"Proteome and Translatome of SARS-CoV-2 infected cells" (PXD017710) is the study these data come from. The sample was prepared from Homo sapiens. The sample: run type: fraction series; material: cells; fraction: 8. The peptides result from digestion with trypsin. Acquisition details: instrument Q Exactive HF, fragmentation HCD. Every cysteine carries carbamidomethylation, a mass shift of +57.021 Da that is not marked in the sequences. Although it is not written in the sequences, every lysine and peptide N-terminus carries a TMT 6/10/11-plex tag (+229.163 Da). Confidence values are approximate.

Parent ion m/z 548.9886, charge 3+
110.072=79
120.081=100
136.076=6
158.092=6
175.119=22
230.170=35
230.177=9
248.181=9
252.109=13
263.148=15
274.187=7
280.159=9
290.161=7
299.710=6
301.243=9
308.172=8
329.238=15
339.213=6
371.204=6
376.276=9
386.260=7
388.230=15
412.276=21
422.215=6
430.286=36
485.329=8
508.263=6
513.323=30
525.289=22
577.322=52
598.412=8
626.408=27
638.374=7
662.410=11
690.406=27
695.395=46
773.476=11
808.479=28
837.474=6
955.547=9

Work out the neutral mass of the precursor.
1643.944 Da, which is the difference m/z − 1.00728 multiplied by 3.

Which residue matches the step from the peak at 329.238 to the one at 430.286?
That is a gap of 101.048, so it matches threonine (T) (residue mass 101.048).

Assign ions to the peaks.
y1 +R = 175.12, y2 +V = 274.19, y3 +N = 388.23, y4 +H = 525.29, y4++ = 263.15, y5 +L = 638.37, y6 +G = 695.40, y7 +L = 808.48, y8 +F = 955.55, b1 +V = 329.24, b2 +T = 430.29, b3 +M(ox) = 577.32, b4 +L = 690.41, b5 +F = 837.47, y1-NH3 = 158.09, y3-NH3 = 371.20, y4-NH3 = 508.26, b2-H2O = 412.28, b3-CH4SO = 513.32, b4-CH4SO = 626.41, b5-CH4SO = 773.48, a1 = 301.24, a4 = 662.41, int. HN = 252.11, int. GLH = 308.17, int. GLHN = 422.22, immonium H = 110.07, immonium F = 120.08, whole tag = 230.17

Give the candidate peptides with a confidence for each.
VTM(ox)LFLGLHNVR
Probability: 0.99
Other candidates: none